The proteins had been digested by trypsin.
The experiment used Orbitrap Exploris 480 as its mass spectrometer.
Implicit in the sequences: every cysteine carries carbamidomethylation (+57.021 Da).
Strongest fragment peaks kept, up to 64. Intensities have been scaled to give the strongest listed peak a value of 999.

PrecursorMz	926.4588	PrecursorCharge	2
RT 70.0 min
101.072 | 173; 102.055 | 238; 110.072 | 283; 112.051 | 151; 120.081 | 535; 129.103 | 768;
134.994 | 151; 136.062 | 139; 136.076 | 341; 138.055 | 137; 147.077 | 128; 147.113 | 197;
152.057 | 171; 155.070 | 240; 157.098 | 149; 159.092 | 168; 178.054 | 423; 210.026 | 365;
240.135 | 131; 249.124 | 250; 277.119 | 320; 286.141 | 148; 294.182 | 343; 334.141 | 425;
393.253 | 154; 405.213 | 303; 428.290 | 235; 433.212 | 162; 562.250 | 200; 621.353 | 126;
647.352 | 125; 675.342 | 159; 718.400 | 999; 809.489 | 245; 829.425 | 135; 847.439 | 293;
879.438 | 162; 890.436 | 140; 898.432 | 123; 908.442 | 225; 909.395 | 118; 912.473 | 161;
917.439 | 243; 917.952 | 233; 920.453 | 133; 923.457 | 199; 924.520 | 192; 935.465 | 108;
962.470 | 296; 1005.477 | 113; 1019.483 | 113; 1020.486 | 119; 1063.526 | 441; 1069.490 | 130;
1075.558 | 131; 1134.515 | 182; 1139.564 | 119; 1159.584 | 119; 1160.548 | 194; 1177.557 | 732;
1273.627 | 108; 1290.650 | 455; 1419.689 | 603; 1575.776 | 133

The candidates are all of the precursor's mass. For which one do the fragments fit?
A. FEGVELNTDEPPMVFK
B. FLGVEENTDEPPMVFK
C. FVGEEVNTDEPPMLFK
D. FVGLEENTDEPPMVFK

Choose A, FEGVELNTDEPPMVFK.

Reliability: confident, 99%
Peaks accounted for:
718.40	y6
129.10	y1-H2O
1177.56	y10
1419.69	y12
120.08	F immonium
1290.65	y11
1063.53	y9
334.14	b3
294.18	y2
277.12	b2
405.21	a4
962.47	y8
847.44	y7
249.12	a2
917.44	precursor-H2O++
102.06	E immonium
917.95	precursor-NH3++
562.25	b5
147.11	y1
1160.55	y10-NH3
1134.52	b10
433.21	b4
675.34	b6
393.25	y3
157.10	internal GV
286.14	internal EGV
890.44	b8
829.43	y7-H2O
1575.78	y14
621.35	y5
1005.48	b9
1273.63	y11-NH3